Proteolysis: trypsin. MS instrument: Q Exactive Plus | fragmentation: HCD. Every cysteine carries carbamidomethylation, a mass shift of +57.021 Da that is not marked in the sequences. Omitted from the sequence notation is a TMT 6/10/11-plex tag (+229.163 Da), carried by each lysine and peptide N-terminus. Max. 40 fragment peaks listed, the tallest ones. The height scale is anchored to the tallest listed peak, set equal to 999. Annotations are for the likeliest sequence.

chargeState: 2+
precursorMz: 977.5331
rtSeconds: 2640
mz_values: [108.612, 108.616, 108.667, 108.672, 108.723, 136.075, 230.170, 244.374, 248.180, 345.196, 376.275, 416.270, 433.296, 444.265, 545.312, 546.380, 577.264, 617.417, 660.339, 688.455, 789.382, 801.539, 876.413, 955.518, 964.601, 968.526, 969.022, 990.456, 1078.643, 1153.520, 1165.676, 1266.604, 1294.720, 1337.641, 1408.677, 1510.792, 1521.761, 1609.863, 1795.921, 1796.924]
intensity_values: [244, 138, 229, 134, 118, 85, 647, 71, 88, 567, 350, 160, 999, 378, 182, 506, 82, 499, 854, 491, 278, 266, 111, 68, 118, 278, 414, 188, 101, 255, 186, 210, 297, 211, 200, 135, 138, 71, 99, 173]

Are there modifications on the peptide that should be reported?
No reportable modification.

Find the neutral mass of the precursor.
Result 1953.052 Da; calc: (m/z − 1.00728) × 2.

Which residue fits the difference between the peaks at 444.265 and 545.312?
The spacing of 101.047 matches threonine (T), whose residue mass is 101.048.

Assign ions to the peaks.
{"y1": 376.275, "y2": 433.296, "y3": 546.380, "y4": 617.417, "y5": 688.455, "y6": 801.539, "y7": 964.601, "y8": 1078.643, "y9": 1165.676, "y10": 1294.720, "y12": 1510.792, "y13": 1609.863, "b1": 345.196, "b2": 444.265, "b3": 545.312, "b4": 660.339, "b5": 789.382, "b6": 876.413, "b7": 990.456, "b8": 1153.520, "b9": 1266.604, "b10": 1337.641, "b11": 1408.677, "b12": 1521.761, "a2": 416.270, "precursor-18(2+)": 968.526, "precursor-17(2+)": 969.022, "imm. Y": 136.075, "intact tag": 230.170}

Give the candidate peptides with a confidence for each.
{"DVTDESNYLAALGK": "99%"}

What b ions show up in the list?
b1, b2, b3, b4, b5, b6, b7, b8, b9, b10, b11 and b12.

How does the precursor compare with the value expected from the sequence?
Calculated m/z 977.5303 implies an error of +2.9 ppm.

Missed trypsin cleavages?
There are none.

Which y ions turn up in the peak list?
y1, y2, y3, y4, y5, y6, y7, y8, y9, y10, y12 and y13.